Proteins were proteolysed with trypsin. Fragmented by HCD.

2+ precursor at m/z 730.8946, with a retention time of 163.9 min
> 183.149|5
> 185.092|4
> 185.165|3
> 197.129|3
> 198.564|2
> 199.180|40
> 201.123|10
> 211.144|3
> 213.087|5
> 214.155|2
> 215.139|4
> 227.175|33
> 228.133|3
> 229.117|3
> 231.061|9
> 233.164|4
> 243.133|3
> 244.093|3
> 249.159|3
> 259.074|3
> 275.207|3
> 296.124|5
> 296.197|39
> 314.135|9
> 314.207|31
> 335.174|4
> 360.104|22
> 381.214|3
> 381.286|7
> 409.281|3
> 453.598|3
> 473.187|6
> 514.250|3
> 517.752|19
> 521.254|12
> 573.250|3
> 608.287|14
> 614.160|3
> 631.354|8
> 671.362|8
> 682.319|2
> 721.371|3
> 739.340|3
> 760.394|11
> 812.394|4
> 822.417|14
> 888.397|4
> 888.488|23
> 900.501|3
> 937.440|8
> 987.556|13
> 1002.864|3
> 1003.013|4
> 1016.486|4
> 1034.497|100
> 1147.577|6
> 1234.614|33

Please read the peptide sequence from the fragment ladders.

The uncharged mass of the precursor at m/z 730.8946 (2+) is 1459.775 Da.

y-ion series, C-terminus onward, starting at 19.018 (water plus a proton):
y? 335.174: +316.156 = a gap that this step does not resolve
y? 521.254: +186.080 = W
y? 608.287: +87.033 = S
y? 721.371: +113.084 = L/I
y? 822.417: +101.046 = T
y? 937.440: +115.023 = D
y? 1034.497: +97.057 = P
y? 1147.577: +113.080 = L/I
y? 1234.614: +87.037 = S
From the final y ion to the whole peptide (MH+): 226.17 = a mass that would fit L/I + L/I

The b ions, taken from the N-terminus, build up from a proton (1.007):
b2 227.175: +226.168 = a mass that would fit L/I + L/I
b3 314.207: +87.032 = S

Combined: {226.168}SLPDTLSW{316.156}. These steps give only the mass of each gap. Leu and Ile weigh the same, so both are written L.

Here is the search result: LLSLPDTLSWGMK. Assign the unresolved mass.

LL weighs 226.168, for the gap of 226.168.
GMK weighs 316.157, for the gap of 316.156.
Total: 1459.774 Da calculated, 1459.775 Da from the precursor.

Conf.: confident, 99%
Fragment ions: y3 335.174, y4 521.254, y5 608.287, y6 721.371, y7 822.417, y8 937.440, y9 1034.497, y9(2+) 517.752, y10 1147.577, y11 1234.614, b2 227.175, b3 314.207, y9-H2O 1016.486, b3-H2O 296.197, b4-H2O 409.281, a2 199.180, int. LP-CO 183.149, int. PD-CO 185.092, int. TL-H2O 197.129, int. LS 201.123, int. LP 211.144, int. PD 213.087, int. TL 215.139, int. PDT-H2O 296.124, int. PDT 314.135, int. PDTLS 514.250